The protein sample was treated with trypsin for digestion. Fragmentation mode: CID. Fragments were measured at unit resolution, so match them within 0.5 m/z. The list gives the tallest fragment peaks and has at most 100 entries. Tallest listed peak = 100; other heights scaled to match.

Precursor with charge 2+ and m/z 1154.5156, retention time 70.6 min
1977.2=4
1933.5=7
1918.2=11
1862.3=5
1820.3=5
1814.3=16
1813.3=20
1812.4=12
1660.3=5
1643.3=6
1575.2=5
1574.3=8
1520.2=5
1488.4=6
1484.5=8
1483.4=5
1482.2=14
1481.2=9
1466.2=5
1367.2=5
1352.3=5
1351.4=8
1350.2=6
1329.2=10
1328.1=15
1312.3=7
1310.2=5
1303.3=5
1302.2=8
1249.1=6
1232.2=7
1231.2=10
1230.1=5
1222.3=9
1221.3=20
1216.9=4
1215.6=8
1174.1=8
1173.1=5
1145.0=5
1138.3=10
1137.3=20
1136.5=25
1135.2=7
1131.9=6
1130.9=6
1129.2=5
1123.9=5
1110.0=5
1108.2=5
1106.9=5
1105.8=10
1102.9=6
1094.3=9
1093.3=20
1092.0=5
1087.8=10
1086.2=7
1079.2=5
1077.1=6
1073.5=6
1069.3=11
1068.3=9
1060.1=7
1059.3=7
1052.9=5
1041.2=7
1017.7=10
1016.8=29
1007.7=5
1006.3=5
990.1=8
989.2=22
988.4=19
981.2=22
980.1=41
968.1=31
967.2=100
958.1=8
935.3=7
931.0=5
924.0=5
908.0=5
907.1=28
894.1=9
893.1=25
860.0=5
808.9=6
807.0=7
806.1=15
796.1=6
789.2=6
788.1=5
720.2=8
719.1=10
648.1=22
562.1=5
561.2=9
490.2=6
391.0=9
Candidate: ATC(cam)YPSFMEQLSSSASAVESR (very high, 99%)
Modified residues: carbamidomethylation on C3 | Formula: C96H150N26O36S2 | Calculated monoisotopic mass: 2307.0147 Da | Mass error: +0.8 ppm | Share of listed intensity explained: 37% | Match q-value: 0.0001
Fragment annotation: 391.0 -> y3; 561.2 -> y5; 648.1 -> y6; 719.1 -> y7; 788.1 -> y8-H2O; 789.2 -> y8-NH3; 806.1 -> y8; 807.0 -> y8 M+1; 808.9 -> b7-H2O; 893.1 -> y9; 894.1 -> y9 M+1; 907.1 -> y17^2; 958.1 -> b8; 980.1 -> y10; 981.2 -> y10 M+1; 988.4 -> y18^2; 1068.3 -> y19^2; 1069.3 -> b9-H2O; 1093.3 -> y11; 1094.3 -> y11 M+1; 1221.3 -> y12; 1222.3 -> y12 M+1; 1310.2 -> b11-H2O; 1328.1 -> b11; 1329.2 -> b11 M+1; 1350.2 -> y13; 1481.2 -> y14; 1484.5 -> b13-H2O; 1643.3 -> b15-NH3; 1660.3 -> b15; 1812.4 -> y17